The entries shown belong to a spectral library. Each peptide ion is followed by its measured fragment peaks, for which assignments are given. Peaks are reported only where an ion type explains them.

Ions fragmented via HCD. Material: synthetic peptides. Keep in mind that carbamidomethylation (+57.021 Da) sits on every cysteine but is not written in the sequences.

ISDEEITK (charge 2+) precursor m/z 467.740
129.102 / 4 y(1)-H2O
130.086 / 1 y(1)-NH3
147.113 / 4 y(1)
173.128 / 17 a(2)
183.112 / 2 b(2)-H2O
201.123 / 22 b(2)
237.134 / 2 y(4)-NH3^2
248.160 / 4 y(2)
298.140 / 1 b(3)-H2O
316.151 / 1 b(3)
361.244 / 1 y(3)
458.729 / 2 precursor-H2O^2
461.151 / 2 internal SDEE
490.287 / 3 y(4)
574.235 / 2 b(5)
619.327 / 7 y(5)
734.356 / 43 y(6)
803.377 / 4 y(7)-H2O
821.388 / 100 y(7)
ID confidence: 99%